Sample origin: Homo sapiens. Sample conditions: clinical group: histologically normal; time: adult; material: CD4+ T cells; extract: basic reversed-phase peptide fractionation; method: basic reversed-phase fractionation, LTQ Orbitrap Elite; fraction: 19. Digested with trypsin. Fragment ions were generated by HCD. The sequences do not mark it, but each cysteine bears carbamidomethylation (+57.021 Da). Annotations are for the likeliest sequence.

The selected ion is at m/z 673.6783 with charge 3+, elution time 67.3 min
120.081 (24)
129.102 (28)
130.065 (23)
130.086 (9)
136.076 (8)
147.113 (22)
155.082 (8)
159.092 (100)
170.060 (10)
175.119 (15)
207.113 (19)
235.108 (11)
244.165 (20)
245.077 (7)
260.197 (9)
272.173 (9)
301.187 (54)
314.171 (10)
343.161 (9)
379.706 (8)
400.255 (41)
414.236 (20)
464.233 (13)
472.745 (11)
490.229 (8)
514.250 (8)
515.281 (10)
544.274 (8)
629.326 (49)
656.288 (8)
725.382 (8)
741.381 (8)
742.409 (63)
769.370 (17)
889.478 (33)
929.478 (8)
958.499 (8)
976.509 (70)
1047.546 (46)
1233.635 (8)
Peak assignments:
ion	m/z
immonium F	120.08
y1-H2O	129.10
y1-NH3	130.09
y1	147.11
internal-GP	155.08
immonium W	159.09
internal-SF-CO	207.11
internal-SF	235.11
y2	244.17
internal-ED	245.08
y3	301.19
internal-LND	343.16
y4	400.26
internal-FLND	490.23
y5	515.28
b4	544.27
y6	629.33
b5-NH3	656.29
y7-NH3	725.38
y7	742.41
b6-NH3	769.37
y8	889.48
y9-H2O	958.50
y9	976.51
y10	1047.55
y11	1233.64
Possible peptides:
  [Carbamyl]-KKEDELWASFLNDVGPK (secure)
PTMs: carbamylation on the N-terminus
Monoisotopic mass: 2018.0109 Da
Share of listed intensity explained: 81%
Cleavages seen: 12 of 16
Neutral mass: 2018.013 Da
Residues the ladder does not order: K1-D4, E5-L6